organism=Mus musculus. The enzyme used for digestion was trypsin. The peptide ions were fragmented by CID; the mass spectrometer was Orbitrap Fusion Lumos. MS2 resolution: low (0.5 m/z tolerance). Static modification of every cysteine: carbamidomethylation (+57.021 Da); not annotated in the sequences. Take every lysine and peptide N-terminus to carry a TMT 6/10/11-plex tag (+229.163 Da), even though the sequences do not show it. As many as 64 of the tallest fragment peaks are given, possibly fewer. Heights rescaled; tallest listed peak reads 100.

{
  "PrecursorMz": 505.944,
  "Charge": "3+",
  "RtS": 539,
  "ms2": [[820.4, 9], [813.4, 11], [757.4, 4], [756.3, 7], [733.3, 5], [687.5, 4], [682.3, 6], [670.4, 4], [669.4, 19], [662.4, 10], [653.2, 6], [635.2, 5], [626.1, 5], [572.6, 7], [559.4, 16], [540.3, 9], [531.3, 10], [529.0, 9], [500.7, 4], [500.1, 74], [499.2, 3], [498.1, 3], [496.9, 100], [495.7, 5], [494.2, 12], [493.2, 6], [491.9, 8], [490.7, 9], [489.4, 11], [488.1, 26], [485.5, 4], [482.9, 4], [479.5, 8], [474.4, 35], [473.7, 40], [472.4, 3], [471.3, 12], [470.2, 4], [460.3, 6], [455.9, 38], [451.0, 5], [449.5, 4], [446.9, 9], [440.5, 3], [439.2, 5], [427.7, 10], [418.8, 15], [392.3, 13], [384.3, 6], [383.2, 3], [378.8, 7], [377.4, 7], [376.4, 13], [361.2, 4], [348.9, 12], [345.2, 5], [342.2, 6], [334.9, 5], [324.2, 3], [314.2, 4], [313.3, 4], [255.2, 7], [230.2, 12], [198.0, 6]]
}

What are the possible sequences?
DTLHSAMAVVSR 99%

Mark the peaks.
500.1 (precursor-H2O+++), 559.4 (b3), 418.8 (b6-H2O++), 392.3 (b5++), 348.9 (b4++), 662.4 (y6), 427.7 (b6++), 531.3 (y5), 820.4 (y8), 529.0 (b8++), 479.5 (y9++), 493.2 (b7++), 460.3 (y4), 345.2 (b1), 733.3 (y7), 361.2 (y3)

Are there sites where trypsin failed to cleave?
It has none.

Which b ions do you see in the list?
b1, b3, b4, b5, b6, b7 and b8.